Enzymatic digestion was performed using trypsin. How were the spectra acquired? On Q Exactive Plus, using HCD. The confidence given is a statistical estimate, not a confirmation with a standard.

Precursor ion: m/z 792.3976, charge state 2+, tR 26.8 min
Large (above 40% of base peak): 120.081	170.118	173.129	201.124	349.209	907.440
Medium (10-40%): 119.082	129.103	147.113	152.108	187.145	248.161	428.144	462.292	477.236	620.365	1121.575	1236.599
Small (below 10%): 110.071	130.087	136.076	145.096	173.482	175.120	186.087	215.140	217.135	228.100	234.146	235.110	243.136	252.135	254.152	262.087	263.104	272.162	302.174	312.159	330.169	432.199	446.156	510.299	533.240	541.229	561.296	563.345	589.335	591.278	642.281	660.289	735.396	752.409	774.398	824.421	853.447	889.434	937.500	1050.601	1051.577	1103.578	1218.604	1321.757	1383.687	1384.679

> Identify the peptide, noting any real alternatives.
SLFDK(hib)DGDGTITTK
Confidence: 90%

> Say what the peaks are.
147.113 is y1 | 248.161 is y2 | 349.209 is y3 | 462.292 is y4 | 563.345 is y5 | 620.365 is y6 | 735.396 is y7 | 907.440 is y9 | 1121.575 is y10 | 561.296 is y10++ | 1236.599 is y11 | 201.124 is b2 | 129.103 is y1-H2O | 130.087 is y1-NH3 | 774.398 is y8-H2O | 889.434 is y9-H2O | 1218.604 is y11-H2O | 173.129 is a2 | 187.145 is int TI-CO | 215.140 is int TI | 235.110 is int FD-CO | 254.152 is int GTI-H2O | 263.104 is int FD | 272.162 is int GTI | 302.174 is int DK(hib)-CO | 330.169 is int DK(hib) | 477.236 is int FDK(hib) | 120.081 is imm F

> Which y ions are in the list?
y1, y2, y3, y4, y5, y6, y7, y9, y10 and y11.

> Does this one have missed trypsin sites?
None.

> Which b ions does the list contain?
b2.

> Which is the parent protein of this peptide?
Calmodulin-1 (Calm1, P0DP26), residues 18 to 31 (other genes whose proteins hold it: 1).